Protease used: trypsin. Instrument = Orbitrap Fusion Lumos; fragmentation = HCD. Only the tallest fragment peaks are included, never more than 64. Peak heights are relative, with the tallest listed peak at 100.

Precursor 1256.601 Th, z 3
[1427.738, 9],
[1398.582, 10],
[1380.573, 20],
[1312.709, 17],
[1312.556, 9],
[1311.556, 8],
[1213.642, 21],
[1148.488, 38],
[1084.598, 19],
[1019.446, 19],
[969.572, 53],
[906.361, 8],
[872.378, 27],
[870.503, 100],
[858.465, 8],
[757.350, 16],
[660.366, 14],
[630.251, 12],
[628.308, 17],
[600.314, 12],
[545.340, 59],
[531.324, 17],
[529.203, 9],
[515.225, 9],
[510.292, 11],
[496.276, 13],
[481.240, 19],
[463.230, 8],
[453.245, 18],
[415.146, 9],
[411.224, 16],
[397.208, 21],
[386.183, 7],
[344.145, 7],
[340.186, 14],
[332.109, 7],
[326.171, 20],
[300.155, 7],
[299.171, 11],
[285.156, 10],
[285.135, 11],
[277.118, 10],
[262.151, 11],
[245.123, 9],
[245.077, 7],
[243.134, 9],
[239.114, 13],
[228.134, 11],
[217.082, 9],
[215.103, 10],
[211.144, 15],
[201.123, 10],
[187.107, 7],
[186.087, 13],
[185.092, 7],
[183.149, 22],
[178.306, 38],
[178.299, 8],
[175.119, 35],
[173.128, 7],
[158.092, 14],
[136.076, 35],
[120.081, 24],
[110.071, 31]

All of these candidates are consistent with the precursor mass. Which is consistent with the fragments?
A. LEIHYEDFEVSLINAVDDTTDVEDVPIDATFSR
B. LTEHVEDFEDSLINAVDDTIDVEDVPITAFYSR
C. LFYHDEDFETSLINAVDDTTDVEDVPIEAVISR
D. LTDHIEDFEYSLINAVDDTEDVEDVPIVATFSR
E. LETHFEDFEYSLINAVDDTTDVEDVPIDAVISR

E, which is LETHFEDFEYSLINAVDDTTDVEDVPIDAVISR.

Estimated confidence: 0.99
What each peak is: y8 870.50 | y5 545.34 | y9 969.57 | b9 1148.49 | imm. Y 136.08 | y1 175.12 | imm. H 110.07 | b7 872.38 | imm. F 120.08 | internal PI-CO 183.15 | internal PIDA 397.21 | y11 1213.64 | b3-H2O 326.17 | b11-H2O 1380.57 | b8 1019.45 | y10 1084.60 | b4 481.24 | a4 453.25 | b5 628.31 | y12 1312.71 | b6 757.35 | internal PI 211.14 | y1-NH3 158.09 | y6 660.37 | internal PIDAV 496.28 | internal TH 239.11 | internal NA 186.09 | a5 600.31 | internal IN 228.13 | internal HF 285.14 | internal INA 299.17 | y2 262.15 | internal VD 215.10 | internal FE 277.12 | b11 1398.58 | internal NAV 285.16 | internal SL 201.12 | y2-NH3 245.12 | y13 1427.74 | internal DT 217.08 | b2 243.13 | b10 iso1 1312.56 | internal ETHF 515.23 | internal HFED 529.20 | b10 1311.56 | b4-H2O 463.23 | internal DVE 344.15 | internal VD-CO 187.11 | internal THF 386.18 | internal ED 245.08 | internal DDT 332.11 | internal SL-CO 173.13 | internal IDA 300.16